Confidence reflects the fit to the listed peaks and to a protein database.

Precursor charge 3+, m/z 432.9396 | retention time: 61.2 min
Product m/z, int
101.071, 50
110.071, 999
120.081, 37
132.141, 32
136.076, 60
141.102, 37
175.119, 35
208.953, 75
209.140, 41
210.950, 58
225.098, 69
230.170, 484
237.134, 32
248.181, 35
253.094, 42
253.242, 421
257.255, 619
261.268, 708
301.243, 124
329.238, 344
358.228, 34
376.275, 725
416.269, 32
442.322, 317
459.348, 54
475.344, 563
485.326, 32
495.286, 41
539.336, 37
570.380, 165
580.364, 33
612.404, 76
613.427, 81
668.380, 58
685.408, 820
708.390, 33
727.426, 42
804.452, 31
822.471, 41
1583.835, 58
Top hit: [+229.1629]-VIQDHVK[+229.1629] (99%)
Modified residues: a TMT 6/10/11-plex tag on the N-terminus and a TMT 6/10/11-plex tag on K7
Formula: C53[13C]8H103N13[15N]2O15
Matched intensity: 66%
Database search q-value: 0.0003
Protein match: NAD-dependent epimerase/dehydratase domain-containing protein (MGAL_10B047431, A0A8B6CYG5)
Protein positions: 276-282
Fragment matches: 376.275: y1, 475.344: y2, 612.404: y3, 727.426: y4, 329.238: b1, 442.322: b2, 570.380: b3, 685.408: b4, 822.471: b5, 668.380: b4-NH3, 804.452: b5-H2O, 301.243: a1, 209.140: int HV-CO, 225.098: int DH-CO, 237.134: int HV, 253.094: int DH, 101.071: Q immonium, 110.071: H immonium, 230.170: intact tag

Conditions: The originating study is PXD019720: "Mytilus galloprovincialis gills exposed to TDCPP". The sample originates from Mytilus galloprovincialis. Recorded for this sample: run type: fraction series; material: gills; mixed conditions: control, solvent control (acetone) and TDCPP 10 µg/L at 7 and 28 days; extract: high pH reversed-phase peptide fraction; fraction: fraction 5. The digestion used trypsin. The instrument used was LTQ Orbitrap Elite.